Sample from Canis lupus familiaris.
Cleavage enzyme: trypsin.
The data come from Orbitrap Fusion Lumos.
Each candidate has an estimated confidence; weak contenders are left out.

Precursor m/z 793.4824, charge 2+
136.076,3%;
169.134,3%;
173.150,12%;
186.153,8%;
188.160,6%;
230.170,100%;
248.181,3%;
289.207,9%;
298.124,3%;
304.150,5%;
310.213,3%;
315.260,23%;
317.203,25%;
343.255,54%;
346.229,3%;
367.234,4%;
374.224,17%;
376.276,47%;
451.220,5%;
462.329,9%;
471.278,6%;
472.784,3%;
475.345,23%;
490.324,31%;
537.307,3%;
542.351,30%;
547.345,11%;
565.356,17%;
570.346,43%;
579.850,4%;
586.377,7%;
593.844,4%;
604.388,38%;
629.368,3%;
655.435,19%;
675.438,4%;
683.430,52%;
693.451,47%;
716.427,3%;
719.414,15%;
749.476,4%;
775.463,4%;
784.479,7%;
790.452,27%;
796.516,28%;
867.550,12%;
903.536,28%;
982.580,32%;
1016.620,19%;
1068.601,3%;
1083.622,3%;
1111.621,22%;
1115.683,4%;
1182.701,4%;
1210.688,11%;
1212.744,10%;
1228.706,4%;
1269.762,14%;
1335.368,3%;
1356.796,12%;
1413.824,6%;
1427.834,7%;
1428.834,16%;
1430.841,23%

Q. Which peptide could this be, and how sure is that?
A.
1) (tmt)-SGPVILADEVK(tmt), very strong

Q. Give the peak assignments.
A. 230.170 = cleaved tag | 289.207 = a(1) | 310.213 = internal PVI | 317.203 = b(1) | 346.229 = a(2) | 367.234 = internal GPVI | 374.224 = b(2) | 376.276 = y(1) | 471.278 = b(3) | 475.345 = y(2) | 542.351 = a(4) | 570.346 = b(4) | 586.377 = y(3)-H2O | 604.388 = y(3) | 655.435 = a(5) | 683.430 = b(5) | 719.414 = y(4) | 784.479 = p-H2O²⁺ | 790.452 = y(5) | 796.516 = b(6) | 867.550 = b(7) | 903.536 = y(6) | 982.580 = b(8) | 1016.620 = y(7) | 1083.622 = a(9) | 1111.621 = b(9) | 1115.683 = y(8) | 1182.701 = a(10) | 1210.688 = b(10) | 1212.744 = y(9) | 1269.762 = y(10)

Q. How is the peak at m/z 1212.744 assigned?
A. m/z 1212.744 corresponds to y(9), i.e. the last 9 residues (PVILADEVK), charge 1+.

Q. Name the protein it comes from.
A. ADP ribosylation factor interacting protein 1 (ARFIP1, A0A8P0NWL7), residues 298 to 308.